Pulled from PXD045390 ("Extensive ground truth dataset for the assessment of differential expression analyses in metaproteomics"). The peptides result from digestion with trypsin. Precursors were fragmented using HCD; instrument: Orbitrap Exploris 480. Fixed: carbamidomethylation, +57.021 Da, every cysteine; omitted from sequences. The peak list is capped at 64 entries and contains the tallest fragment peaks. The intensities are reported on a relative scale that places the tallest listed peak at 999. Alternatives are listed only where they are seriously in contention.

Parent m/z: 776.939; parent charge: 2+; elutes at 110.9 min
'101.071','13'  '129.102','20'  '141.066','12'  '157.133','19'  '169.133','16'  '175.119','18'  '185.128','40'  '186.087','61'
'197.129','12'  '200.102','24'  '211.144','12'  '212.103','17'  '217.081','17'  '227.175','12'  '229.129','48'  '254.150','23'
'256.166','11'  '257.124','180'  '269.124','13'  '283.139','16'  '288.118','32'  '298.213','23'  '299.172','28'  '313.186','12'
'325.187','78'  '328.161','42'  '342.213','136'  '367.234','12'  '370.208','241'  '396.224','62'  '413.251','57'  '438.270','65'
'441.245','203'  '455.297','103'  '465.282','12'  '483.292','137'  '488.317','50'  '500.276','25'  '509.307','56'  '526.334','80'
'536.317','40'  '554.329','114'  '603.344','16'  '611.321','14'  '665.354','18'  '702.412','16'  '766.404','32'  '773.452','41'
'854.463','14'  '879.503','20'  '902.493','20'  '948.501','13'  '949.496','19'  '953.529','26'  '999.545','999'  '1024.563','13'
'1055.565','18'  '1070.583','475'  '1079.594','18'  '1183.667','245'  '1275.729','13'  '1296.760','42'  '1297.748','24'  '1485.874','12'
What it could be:
* GGAALLAPEAVDVLTR (confidence 99%)
Formula: C68H117N19O22 | Matched intensity: 75% | Bonds covered: 11 of 15 | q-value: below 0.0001 | Precursor neutral mass: 1551.863 Da | Order not fixed by the main ion series: G1-A3, V13-T15
Marked peaks: 175.119 [y1+ +R]; 488.317 [y4+ +VLT]; 603.344 [y5+ +D]; 702.412 [y6+ +V]; 773.452 [y7+ +A]; 902.493 [y8+ +E]; 999.545 [y9+ +P]; 500.276 [y9++]; 1070.583 [y10+ +A]; 1183.667 [y11+ +L]; 1296.760 [y12+ +L]; 186.087 [b3+ +GGA]; 257.124 [b4+ +A]; 370.208 [b5+ +L]; 483.292 [b6+ +L]; 554.329 [b7+ +A]; 465.282 [b6-H2O+]; 536.317 [b7-H2O+]; 229.129 [a4+]; 342.213 [a5+]; 455.297 [a6+]; 526.334 [a7+]; 157.133 [int. AL-CO]; 185.128 [int. AL]; 200.102 [int. GAA]; 227.175 [int. LL]; 256.166 [int. AAL]; 298.213 [int. ALL]; 313.186 [int. GAAL]
Likely co-fragmented peptide: TDAISTQKPIPVTVLTGYLGAGK, 3+, precursor 777.44. Ions: 217.081 [b2+]; 288.118 [b3+]; 766.404 [y8+]; 1055.565 [b10+]; 1275.729 [y13+]; 1485.874 [y15+]